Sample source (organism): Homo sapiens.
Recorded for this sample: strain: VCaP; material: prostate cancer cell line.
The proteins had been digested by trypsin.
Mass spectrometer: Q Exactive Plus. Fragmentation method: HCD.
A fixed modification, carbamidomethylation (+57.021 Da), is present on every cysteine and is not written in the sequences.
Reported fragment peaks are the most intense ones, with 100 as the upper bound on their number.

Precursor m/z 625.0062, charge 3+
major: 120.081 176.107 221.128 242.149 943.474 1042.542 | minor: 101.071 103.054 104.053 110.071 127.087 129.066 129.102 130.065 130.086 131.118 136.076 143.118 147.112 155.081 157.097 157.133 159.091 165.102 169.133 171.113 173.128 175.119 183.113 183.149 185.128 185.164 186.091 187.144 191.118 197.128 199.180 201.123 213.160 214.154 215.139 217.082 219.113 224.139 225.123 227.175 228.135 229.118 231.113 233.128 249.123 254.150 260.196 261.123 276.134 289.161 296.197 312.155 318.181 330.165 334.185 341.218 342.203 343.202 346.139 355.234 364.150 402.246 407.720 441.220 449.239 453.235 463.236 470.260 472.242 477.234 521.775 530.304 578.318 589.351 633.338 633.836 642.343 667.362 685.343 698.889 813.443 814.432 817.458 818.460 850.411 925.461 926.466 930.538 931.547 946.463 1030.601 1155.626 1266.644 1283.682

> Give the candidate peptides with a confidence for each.
#1 FTDLLQLVEFHQLNR, probability 99%

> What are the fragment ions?
101.071: Imm-Q
110.071: Imm-H
120.081: Imm-F
175.119: y1
185.164: int(LV-28)
199.180: int(LL-28)
201.123: int(DL-28)
213.160: int(LV)
214.154: int(LQ-28)
217.082: int(TD)
221.128: a2
227.175: int(LL)
228.135: int(LN)
229.118: int(DL)
231.113: b2-18
242.149: int(LQ)
249.123: b2
289.161: y2
312.155: int(TDL-18)
330.165: int(TDL)
334.185: y5^2+
341.218: int(QLV)
342.203: int(DLL)
346.139: b3-18
355.234: int(LLQ)
364.150: b3
402.246: y3
407.720: y6^2+
449.239: a4
463.236: y7-18^2+
470.260: int(DLLQ)
472.242: y7^2+
477.234: b4
521.775: y8^2+
530.304: y4
578.318: y9^2+
633.338: y10-18^2+
633.836: y10-17^2+
642.343: y10^2+
667.362: y5
698.889: y11^2+
813.443: b7-18
814.432: y6
925.461: y7-18
930.538: b8
943.474: y7
1042.542: y8
1155.626: y9
1283.682: y10

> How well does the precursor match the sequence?
+3.9 ppm, based on a calculated m/z of 625.0037.

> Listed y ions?
y1, y2, y3, y4, y5, y6, y7, y8, y9, y10 and y11.

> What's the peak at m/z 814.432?
The m/z 814.432 peak is y6, meaning the last 6 residues (FHQLNR), charge 1+.